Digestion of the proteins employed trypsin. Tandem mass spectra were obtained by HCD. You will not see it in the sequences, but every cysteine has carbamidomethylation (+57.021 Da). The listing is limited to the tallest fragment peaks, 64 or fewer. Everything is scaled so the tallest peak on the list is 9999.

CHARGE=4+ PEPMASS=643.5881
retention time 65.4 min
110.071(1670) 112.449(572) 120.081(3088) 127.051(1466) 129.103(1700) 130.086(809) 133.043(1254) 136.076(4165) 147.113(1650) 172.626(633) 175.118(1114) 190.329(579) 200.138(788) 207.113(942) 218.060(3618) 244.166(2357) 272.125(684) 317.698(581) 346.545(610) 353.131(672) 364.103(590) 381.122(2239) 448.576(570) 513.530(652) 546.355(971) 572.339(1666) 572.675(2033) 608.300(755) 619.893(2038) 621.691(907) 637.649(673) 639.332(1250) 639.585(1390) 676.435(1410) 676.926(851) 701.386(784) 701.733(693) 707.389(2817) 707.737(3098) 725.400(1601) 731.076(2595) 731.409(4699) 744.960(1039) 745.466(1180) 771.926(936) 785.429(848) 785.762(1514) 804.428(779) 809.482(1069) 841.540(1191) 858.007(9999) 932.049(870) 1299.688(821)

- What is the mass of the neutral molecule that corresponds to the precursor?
  Neutral mass = 4 × (m/z − 1.00728) = 2570.323 Da.

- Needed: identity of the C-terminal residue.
  R, arginine.

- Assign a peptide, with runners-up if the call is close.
  CGYAGSNFPEHIFPALVGRPIIR
How sure: 99%

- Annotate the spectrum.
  [(110.07, "Imm-H"), (120.08, "Imm-F"), (133.04, "a1"), (136.08, "Imm-Y"), (175.12, "y1"), (218.06, "b2"), (353.13, "a3"), (381.12, "b3"), (546.36, "y10²⁺"), (572.34, "y15³⁺"), (572.68, "y15³⁺+i"), (619.89, "y11²⁺"), (639.33, "precursor-NH3⁴⁺"), (639.59, "precursor-NH3⁴⁺+i"), (676.44, "y12²⁺"), (707.39, "y19³⁺"), (731.08, "y20³⁺"), (731.41, "y20³⁺+i"), (744.96, "y13²⁺"), (745.47, "y13²⁺+i"), (785.43, "y21³⁺"), (785.76, "y21³⁺+i"), (804.43, "y22³⁺"), (809.48, "y14²⁺"), (858.01, "y15²⁺")]

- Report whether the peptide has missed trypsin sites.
  Missed sites: 0.

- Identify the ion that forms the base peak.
  What appears at m/z 858.007 is y15²⁺, namely the last 15 residues (PEHIFPALVGRPIIR), charge 2+.

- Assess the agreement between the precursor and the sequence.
  Error +0.6 ppm vs. calculated m/z 643.5877.